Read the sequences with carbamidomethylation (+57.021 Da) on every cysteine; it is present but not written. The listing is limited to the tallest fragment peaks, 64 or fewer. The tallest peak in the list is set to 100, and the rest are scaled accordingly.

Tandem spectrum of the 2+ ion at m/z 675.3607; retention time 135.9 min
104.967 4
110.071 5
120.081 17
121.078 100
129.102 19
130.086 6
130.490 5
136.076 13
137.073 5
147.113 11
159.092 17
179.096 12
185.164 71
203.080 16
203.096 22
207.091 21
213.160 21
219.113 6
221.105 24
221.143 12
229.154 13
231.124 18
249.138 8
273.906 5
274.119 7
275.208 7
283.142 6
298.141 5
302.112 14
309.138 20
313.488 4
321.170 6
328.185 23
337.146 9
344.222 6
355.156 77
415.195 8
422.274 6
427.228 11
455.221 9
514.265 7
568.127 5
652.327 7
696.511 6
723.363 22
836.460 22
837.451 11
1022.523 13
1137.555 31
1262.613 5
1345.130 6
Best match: IVDWLADDFKK (confidence 99%)
PTMs: none; Monoisotopic mass: 1348.7027 Da; Protein match: Uncharacterized protein (LOC112284738, A0A2K1KBS1); Protein positions: 308-318; Species: Physcomitrium patens; Measured neutral mass: 1348.707 Da; Order taken from the database: I1-V2
Explained peaks: imm. F 120.081, y1-H2O 129.102, y1-NH3 130.086, y1 147.113, imm. W 159.092, a2 185.164, b2 213.160, y2 275.208, b3 328.185, int. DWL 415.195, y3 422.274, b4 514.265, y5 652.327, y6 723.363, y7 836.460, y8 1022.523, y9 1137.555

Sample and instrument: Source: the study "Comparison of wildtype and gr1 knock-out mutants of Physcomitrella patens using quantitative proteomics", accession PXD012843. The sample is from Physcomitrium patens. Conditions of this sample: material: protonema; treatment: low light; mixed genotypes: wild type background (plastid roGFP2 sensor line) and gr1 knockout. Digestion enzyme: trypsin. Acquisition: HCD on Q Exactive.